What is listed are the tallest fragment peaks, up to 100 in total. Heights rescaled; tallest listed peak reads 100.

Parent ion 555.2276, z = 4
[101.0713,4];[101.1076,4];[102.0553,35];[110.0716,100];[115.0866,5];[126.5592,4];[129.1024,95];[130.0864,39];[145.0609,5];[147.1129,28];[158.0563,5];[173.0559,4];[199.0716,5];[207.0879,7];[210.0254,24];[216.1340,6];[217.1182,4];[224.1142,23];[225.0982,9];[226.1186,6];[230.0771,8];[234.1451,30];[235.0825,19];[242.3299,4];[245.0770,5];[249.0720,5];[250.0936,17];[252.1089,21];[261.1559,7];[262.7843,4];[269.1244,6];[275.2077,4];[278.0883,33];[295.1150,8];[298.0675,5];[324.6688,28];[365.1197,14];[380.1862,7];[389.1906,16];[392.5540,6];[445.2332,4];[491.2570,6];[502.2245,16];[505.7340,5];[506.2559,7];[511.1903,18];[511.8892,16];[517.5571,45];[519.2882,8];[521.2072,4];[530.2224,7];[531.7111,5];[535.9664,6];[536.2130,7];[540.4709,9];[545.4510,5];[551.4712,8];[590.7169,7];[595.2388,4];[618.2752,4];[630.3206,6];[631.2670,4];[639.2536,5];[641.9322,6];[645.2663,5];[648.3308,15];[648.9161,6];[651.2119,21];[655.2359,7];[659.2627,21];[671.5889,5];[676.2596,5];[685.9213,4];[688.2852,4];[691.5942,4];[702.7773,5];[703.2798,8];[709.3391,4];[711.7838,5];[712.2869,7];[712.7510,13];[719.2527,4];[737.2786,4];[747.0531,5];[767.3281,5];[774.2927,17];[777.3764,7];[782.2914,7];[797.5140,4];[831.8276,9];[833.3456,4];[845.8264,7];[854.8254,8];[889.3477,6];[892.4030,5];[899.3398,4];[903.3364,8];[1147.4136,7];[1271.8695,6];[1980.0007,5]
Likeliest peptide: [+43.0058]-NHSGNDERDEEDEERESK - high
Modified residues: carbamylation on the N-terminus; Formula: C83H128N30O42; Calculated mass: 2216.8802 Da; Precursor error: +0.5 ppm; From protein: PHD finger protein 6 (PHF6, Q8IWS0); Protein positions: 328-345; Organism: Homo sapiens; Residues the ladder does not order: S3-N5, E7-E11, R15-E16
Annotation:
imm H	110.0716
y1-H2O	129.1024
y12^3+	517.5571
y1-NH3	130.0864
imm E	102.0553
b2-NH3	278.0883
y2	234.1451
y1	147.1129
y5^2+	324.6688
b6-NH3	651.2119
y6^2+	389.1906
y8-H2O^2+	502.2245
y5	648.3308
b3-NH3	365.1197
b12-NH3^2+	712.7510
internal-HS	225.0982
internal-ND	230.0771
b2	295.1150
y4	519.2882
y6	777.3764
y6-H2O^2+	380.1862
b10-NH3^2+	590.7169
internal-ERDE	530.2224
b11-NH3^2+	655.2359
internal-HS-H2O	207.0879
y16^3+	641.9322
y5-H2O	630.3206
y2-H2O	216.1340
internal-DE	245.0770
y7	892.4030
internal-SG	145.0609
b1	158.0563
y13^2+	833.3456
imm K	101.1076
y2-NH3	217.1182

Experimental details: Sample organism: Homo sapiens. Proteins were proteolysed with trypsin. The spectra were recorded with HCD fragmentation.